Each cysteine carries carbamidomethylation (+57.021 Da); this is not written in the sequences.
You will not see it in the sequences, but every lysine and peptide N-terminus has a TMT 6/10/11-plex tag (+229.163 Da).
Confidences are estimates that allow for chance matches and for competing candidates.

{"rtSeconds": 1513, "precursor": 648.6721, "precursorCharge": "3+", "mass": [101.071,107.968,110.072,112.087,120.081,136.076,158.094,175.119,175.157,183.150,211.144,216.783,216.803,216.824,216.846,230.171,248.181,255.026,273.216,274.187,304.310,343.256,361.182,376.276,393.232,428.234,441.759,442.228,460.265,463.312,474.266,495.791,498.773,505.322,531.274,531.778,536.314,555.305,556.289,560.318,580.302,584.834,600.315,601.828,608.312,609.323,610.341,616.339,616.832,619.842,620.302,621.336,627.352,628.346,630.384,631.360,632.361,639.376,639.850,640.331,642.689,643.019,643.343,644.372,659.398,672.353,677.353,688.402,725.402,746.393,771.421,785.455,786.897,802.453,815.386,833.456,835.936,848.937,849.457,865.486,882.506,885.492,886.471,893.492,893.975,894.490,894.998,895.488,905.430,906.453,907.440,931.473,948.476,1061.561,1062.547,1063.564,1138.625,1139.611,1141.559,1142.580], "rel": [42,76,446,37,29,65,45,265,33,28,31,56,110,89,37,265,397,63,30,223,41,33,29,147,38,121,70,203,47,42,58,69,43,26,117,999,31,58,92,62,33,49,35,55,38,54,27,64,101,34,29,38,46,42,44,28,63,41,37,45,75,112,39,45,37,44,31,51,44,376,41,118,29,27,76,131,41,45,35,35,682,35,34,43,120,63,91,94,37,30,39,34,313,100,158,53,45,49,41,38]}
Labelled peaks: [(101.071, "Q immonium"), (110.072, "H immonium"), (112.087, "R-NH3 immonium"), (158.094, "y1-NH3"), (175.119, "y1"), (230.171, "tag ion"), (343.256, "b1"), (442.228, "b7++"), (498.773, "b8++"), (556.289, "b9++"), (560.318, "y5"), (631.360, "b5"), (746.393, "b6"), (833.456, "y8"), (948.476, "y9"), (1061.561, "y10")]
Potential peptides:
1. LGGSSDHIDSSVTGVQR - 99%
Mods: only the fixed ones
Chemical formula: C77[13C]4H135N24[15N]O30
Matched intensity: 27%
Bonds covered: 8 of 16
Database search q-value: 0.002
Observed mass: 1942.994 Da

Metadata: The sample comes from Rattus norvegicus. Peptides were generated by digestion with trypsin. Fragmentation by HCD; spectra measured on Q Exactive HF.